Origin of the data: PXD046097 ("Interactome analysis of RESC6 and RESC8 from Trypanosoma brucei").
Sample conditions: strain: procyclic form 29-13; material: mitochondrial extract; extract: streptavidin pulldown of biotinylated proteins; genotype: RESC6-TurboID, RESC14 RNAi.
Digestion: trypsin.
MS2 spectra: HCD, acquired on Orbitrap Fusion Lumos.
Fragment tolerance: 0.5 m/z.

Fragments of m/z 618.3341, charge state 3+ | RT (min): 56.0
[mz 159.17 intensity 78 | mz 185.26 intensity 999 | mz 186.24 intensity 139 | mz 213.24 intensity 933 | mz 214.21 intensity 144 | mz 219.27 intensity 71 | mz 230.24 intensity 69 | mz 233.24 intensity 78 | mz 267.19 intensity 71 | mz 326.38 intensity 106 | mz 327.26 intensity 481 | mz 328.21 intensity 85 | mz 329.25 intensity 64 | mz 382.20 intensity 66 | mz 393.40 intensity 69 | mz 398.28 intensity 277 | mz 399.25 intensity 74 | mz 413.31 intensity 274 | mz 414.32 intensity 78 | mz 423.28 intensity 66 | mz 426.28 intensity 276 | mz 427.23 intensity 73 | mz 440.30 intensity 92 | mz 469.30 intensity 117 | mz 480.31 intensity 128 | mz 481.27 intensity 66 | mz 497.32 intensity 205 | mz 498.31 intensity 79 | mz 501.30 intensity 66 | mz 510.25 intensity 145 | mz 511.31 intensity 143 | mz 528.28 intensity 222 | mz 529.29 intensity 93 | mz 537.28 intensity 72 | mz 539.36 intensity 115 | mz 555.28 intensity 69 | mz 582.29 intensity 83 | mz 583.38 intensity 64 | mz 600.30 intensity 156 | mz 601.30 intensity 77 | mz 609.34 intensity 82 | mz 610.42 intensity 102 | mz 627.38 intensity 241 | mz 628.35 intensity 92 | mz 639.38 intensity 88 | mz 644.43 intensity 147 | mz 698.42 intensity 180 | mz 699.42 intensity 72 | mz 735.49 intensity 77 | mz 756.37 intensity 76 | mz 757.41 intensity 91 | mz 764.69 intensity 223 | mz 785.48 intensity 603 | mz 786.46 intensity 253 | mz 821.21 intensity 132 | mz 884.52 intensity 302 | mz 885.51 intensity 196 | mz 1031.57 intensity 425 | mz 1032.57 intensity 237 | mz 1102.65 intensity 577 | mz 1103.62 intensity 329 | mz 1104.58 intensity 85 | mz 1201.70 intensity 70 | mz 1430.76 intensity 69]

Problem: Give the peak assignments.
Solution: 185.26 [a2] | 213.24 [b2] | 785.48 [y7] | 1102.65 [y10] | 1031.57 [y9] | 1103.62 [y10 isotope] | 884.52 [y8] | 413.31 [y3] | 786.46 [y7 isotope] | 627.38 [y5] | 1032.57 [y9 isotope] | 764.69 [y14++] | 528.28 [y4] | 885.51 [y8 isotope] | 698.42 [y6] | 510.25 [y14+++ or y4-H2O] | 821.21 [y15++] | 326.38 [b3] | 610.42 [y5-NH3] | 529.29 [y4 isotope] | 628.35 [y5 isotope] | 609.34 [y5-H2O] | 414.32 [y3 isotope] | 699.42 [y6 isotope] | 1201.70 [y11] | 393.40 [y7++] | 1430.76 [y13] | 423.28 [b4]

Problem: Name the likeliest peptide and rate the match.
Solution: LVLPDNVAFVSAVDHEK
Conf.: confident, 99%
Competing matches: none in contention

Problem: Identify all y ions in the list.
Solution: y3, y4, y5, y6, y7, y8, y9, y10, y11, y13, y14 and y15.

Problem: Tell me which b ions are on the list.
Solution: b2, b3 and b4.

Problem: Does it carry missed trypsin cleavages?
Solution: None present.

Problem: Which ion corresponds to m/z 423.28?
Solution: m/z 423.28 = b4; the first 4 residues (LVLP), charge 1+.